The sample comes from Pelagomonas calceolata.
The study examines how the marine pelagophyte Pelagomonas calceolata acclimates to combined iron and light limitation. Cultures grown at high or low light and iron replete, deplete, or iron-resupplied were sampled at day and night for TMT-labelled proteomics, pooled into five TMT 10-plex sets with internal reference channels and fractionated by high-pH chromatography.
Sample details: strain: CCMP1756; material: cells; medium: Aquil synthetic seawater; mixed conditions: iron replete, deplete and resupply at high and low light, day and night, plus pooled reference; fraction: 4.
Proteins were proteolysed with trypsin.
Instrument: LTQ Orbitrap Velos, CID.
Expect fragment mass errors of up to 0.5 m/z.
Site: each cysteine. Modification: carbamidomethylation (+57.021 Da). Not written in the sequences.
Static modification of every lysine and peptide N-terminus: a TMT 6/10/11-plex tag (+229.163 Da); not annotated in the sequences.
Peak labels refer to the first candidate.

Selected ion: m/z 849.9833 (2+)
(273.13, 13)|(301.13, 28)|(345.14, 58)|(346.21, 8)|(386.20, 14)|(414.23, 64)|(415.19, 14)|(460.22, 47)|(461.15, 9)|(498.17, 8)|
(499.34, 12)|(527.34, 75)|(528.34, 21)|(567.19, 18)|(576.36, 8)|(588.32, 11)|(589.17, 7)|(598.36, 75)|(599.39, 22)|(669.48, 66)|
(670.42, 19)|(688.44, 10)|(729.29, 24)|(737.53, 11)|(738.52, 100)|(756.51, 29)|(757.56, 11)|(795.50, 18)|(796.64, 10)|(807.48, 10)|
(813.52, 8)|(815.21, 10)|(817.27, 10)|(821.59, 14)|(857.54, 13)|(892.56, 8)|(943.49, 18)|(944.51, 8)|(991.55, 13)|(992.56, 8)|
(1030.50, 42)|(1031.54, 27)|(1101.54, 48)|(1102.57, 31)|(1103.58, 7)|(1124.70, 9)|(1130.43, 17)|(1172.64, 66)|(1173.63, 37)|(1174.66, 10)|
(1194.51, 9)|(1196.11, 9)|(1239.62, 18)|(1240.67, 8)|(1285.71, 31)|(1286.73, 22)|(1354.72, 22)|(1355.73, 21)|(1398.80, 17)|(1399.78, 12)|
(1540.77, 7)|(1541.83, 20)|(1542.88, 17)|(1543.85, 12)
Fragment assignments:
- y3 +LGR, 345.14
- y4 +D, 460.22
- y9, 943.49
- y10 +S, 1030.50
- y11 +A, 1101.54
- y12 +A, 1172.64
- y13 +L, 1285.71
- y14 +L, 1398.80
- b1 +A, 301.13
- b2 +L, 414.23
- b3 +L, 527.34
- b4 +A, 598.36
- b5 +A, 669.48
- b6 +S, 756.51
- b7 +T, 857.54
- b10 +PAV, 1124.70
- b11 +D, 1239.62
- b12 +D, 1354.72
- b6-H2O, 738.52
- a1, 273.13
- a2, 386.20
- a3, 499.34
- b2 M+1, 415.19
- y4 M+1, 461.15
- b3 M+1, 528.34
- b4 M+1, 599.39
- b5 M+1, 670.42
- b6 M+1, 757.56
- y9 M+1, 944.51
- y10 M+1, 1031.54
- y11 M+1, 1102.57
- y12 M+1, 1173.63
- b11 M+1, 1240.67
- y13 M+1, 1286.73
- b12 M+1, 1355.73
- y14 M+1, 1399.78
Putative peptide: ALLAASTPAVDDLGR (secure, 99%)
Elemental formula: C71[13C]4H128N19[15N]O24
Matched intensity: 78%
Bond coverage: 10 of 14
Organism: Pelagomonas calceolata
Order not shown by the fragments: P8-V10, L13-R15